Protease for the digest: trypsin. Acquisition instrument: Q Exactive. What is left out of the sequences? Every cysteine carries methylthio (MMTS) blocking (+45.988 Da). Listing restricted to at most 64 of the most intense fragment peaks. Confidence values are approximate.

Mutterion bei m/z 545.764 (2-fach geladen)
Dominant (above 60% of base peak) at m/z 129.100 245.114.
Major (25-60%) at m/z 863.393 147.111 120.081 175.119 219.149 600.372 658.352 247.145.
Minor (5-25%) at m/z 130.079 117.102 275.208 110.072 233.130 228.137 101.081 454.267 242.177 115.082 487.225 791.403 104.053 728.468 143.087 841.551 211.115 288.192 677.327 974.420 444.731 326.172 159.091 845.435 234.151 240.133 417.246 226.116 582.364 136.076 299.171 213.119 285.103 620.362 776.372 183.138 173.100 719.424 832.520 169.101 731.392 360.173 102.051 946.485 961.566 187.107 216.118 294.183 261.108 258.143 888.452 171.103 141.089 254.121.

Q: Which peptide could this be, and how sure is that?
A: VQGEMEIER
How sure: 0.95

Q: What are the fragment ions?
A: imm(M) (104.053), y1+ (175.119), b2+ (228.137), y3+ (417.246), y8-H2O++ (487.225), y5+ (677.327), y7+ (863.393), y8-NH3+ (974.420)